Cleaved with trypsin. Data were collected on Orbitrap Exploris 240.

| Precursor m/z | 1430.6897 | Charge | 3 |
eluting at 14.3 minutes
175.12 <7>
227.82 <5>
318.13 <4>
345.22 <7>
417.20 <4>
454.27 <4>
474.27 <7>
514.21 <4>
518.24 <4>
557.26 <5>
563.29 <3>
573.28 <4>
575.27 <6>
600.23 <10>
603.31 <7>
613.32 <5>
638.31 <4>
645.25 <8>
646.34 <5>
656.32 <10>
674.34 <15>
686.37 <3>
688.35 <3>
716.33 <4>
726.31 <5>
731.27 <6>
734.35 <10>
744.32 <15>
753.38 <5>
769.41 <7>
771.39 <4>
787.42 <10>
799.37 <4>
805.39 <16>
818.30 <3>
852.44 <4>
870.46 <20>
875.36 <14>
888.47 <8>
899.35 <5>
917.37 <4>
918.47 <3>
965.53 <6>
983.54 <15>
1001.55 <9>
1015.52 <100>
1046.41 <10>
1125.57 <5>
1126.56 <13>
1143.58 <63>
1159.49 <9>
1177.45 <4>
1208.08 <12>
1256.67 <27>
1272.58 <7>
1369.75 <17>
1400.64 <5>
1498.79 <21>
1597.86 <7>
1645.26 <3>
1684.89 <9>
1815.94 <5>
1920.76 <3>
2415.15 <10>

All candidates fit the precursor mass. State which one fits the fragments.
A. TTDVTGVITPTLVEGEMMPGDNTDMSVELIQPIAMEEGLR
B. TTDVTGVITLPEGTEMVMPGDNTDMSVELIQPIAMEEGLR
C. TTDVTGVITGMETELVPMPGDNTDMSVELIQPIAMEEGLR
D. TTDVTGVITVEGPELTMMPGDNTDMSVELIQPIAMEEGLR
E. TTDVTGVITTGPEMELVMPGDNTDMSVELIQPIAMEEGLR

The answer is B. Ion types: b and y; matched: 24 for A, 26 for B, 24 for C, 24 for D and 24 for E.

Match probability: 0.99
Fragment matches: 175.12 -> y1; 318.13 -> b3; 345.22 -> y3; 417.20 -> b4; 474.27 -> y4; 518.24 -> b5; 557.26 -> b6-H2O; 563.29 -> y10-H2O^2; 575.27 -> b6; 600.23 -> internal-PGDNTD; 603.31 -> y5; 645.25 -> internal-PEGTEM; 646.34 -> a7; 656.32 -> b7-H2O; 674.34 -> b7; 734.35 -> y6; 769.41 -> b8-H2O; 787.42 -> b8; 805.39 -> y7; 870.46 -> b9-H2O; 888.47 -> b9; 918.47 -> y8; 983.54 -> b10-H2O; 1001.55 -> b10; 1015.52 -> y9; 1125.57 -> y10-H2O; 1126.56 -> y10-NH3; 1143.58 -> y10; 1208.08 -> y22^2; 1256.67 -> y11; 1369.75 -> y12; 1498.79 -> y13; 1597.86 -> y14; 1645.26 -> y30^2; 1684.89 -> y15; 1815.94 -> y16; 2415.15 -> y22